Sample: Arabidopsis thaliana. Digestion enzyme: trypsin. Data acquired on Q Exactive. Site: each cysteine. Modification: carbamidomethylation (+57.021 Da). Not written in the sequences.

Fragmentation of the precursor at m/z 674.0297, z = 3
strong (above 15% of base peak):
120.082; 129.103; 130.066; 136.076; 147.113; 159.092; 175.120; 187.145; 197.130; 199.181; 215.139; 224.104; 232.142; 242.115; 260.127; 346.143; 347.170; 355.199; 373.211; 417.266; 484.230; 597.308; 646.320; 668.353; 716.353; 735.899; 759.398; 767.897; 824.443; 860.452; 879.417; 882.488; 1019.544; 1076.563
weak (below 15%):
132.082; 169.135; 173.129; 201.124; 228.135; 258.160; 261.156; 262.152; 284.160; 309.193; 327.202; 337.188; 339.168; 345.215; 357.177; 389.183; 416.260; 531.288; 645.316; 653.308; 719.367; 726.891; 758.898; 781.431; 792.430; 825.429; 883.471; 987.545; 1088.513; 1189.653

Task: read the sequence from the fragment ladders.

In neutral form, the 3+ precursor at m/z 674.0297 has a mass of 2019.067 Da.

y fragments, read from the C-terminus, starting with one water and one proton (19.018):
y1 175.120: +156.102 = R
y2 232.142: +57.022 = G
y3 347.170: +115.028 = tentatively D
y4 484.230: +137.060 = H
y5 597.308: +113.078 = L/I
y6 668.353: +71.045 = A
y7 781.431: +113.078 = L/I
y8 882.488: +101.057 = T
y9 1019.544: +137.056 = H
y10 1076.563: +57.019 = G
y11 1189.653: +113.090 = L/I
Intact peptide (MH+) less the final y ion: 830.42 = an open gap

For the b series, read from the N-terminus and start from a proton (1.007):
b? 260.127: +259.120 = a gap that fits K + M (order open)
b? 373.211: +113.084 = L/I

The complement of y 1189.653 lies 458.22 from b 373.211: an open gap

So far the sequence reads [259.120 Da]L[458.22 Da]LGHTLALH[115.028 Da]GR, with masses in place of the unread parts. L = Leu or Ile.

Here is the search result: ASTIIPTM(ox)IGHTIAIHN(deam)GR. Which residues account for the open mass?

Gap 259.120 -> AST (259.117)
Gap 458.22 -> IPTM(ox) (458.220)
Gap 115.028 -> N(deam) (115.027)
Peptide mass: 2019.057 Da (calculated).

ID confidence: high, 99%
Marked peaks:
767.897 → y14++
232.142 → y2
242.115 → b3-H2O
735.899 → y14-CH4SO++
355.199 → b4-H2O
347.170 → y3
484.230 → y4
373.211 → b4
215.139 → int(TI)
175.120 → y1
1076.563 → y10
668.353 → y6
882.488 → y8
187.145 → int(TI-CO)
824.443 → y15++
260.127 → b3
1019.544 → y9
597.308 → y5
197.130 → int(TI-H2O)
346.143 → int(PTM(ox))
758.898 → y14-H2O++
1189.653 → y11
345.215 → a4
781.431 → y7
719.367 → y13++
653.308 → int(PTM(ox)IGH)